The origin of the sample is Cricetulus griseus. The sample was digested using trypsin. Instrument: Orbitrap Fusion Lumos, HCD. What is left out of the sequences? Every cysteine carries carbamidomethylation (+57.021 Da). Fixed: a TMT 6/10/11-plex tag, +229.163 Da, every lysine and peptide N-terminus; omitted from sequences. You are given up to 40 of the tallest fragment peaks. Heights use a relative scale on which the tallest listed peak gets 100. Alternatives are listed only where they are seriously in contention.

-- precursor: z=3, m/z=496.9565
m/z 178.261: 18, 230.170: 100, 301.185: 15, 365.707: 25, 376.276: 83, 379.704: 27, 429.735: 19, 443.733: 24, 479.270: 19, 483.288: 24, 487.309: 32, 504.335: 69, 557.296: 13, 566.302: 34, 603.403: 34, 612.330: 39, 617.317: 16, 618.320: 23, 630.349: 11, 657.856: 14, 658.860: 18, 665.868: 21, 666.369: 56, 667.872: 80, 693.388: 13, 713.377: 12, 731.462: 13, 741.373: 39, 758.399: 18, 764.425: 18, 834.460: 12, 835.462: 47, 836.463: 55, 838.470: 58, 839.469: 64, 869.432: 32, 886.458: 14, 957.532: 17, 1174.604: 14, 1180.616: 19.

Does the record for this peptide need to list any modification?
Nope.

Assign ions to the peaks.
230.17 intact tag, 376.28 y1, 379.70 b4^2+, 443.73 b5^2+, 483.29 b2-NH3, 487.31 y2-NH3, 504.34 y2, 557.30 b7^2+, 603.40 y3, 612.33 b3-NH3, 731.46 y4, 741.37 b4-NH3, 758.40 b4, 869.43 b5-NH3, 886.46 b5

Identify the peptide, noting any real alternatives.
1. NREEQVQK (99%)